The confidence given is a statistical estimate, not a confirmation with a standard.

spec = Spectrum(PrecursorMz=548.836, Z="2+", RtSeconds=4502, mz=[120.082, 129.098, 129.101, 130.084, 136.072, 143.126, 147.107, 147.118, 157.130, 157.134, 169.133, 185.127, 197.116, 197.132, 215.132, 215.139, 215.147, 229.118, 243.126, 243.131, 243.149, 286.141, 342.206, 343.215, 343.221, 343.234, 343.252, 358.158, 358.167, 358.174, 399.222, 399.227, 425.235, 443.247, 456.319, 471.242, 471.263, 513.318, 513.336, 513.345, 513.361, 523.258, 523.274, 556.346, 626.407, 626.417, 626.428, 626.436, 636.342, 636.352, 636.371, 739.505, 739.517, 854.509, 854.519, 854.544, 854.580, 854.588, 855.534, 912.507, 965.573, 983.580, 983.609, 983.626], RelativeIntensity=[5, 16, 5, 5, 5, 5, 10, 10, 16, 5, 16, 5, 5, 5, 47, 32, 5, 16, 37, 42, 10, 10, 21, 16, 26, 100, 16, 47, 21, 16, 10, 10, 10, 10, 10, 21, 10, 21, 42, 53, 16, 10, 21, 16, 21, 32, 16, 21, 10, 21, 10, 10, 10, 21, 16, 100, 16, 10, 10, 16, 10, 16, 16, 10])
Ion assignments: {"y3": 343.234, "y4": 456.319, "y5": 513.336, "y6": 626.428, "y7": 739.505, "y8": 854.544, "y9": 983.580, "b2": 243.131, "b3": 358.158, "b4": 471.242, "y1-18": 129.101, "y9-18": 965.573, "a2": 215.139, "a4": 443.247, "int(DLIG)": 399.222}
Interpretation: IEDLIGIPVK 0.99
Modifications: none
Monoisotopic mass: 1095.6540 Da
Explained intensity: 38%
Bonds covered: 7 of 9
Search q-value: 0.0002
From protein: Adenylosuccinate synthetase, chloroplastic (PURA, A8IW34)
Protein's organism: Chlamydomonas reinhardtii
Order not shown by the fragments: P8-K10

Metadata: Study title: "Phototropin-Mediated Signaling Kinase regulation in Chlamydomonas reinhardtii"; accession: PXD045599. Organism of origin: Chlamydomonas reinhardtii. Peptides were produced with trypsin as the protease. The mass spectrometer was TripleTOF 5600.